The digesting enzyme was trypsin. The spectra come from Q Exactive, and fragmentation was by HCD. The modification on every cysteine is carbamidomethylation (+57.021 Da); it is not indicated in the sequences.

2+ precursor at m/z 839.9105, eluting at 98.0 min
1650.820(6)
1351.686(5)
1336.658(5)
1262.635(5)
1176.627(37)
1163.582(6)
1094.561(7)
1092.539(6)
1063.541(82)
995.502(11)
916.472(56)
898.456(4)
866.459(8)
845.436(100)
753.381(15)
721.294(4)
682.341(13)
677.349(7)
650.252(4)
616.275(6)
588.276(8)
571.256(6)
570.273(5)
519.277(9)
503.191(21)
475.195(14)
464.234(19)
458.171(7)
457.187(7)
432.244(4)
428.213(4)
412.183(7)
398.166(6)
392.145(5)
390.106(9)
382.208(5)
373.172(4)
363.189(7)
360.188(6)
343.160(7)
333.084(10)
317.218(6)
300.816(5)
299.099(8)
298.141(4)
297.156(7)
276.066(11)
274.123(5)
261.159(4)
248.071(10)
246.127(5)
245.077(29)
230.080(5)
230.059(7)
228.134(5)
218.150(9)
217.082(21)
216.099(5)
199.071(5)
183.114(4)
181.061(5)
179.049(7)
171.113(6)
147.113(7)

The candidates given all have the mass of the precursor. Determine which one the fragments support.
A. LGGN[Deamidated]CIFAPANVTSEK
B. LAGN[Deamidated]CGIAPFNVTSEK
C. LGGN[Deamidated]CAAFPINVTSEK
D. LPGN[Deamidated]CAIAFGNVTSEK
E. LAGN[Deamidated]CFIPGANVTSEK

Option: A; peptide: LGGN[Deamidated]CIFAPANVTSEK.

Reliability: 0.98
Matched peaks: y1 = 147.113; b2 = 171.113; int. SE-18 = 199.071; int. SE = 217.082; b3 = 228.134; int. CI-28 = 246.127; int. N[Deamidated]C-28 = 248.071; int. IF = 261.159; int. CI = 274.123; int. N[Deamidated]C = 276.066; int. GN[Deamidated]C = 333.084; b4 = 343.160; y3 = 363.189; int. PANV = 382.208; int. GGN[Deamidated]C = 390.106; y4 = 464.234; a5 = 475.195; b5 = 503.191; b6 = 616.275; y6 = 677.349; y8 = 845.436; y9-18 = 898.456; y9 = 916.472; y10 = 1063.541; y11 = 1176.627; y12 = 1336.658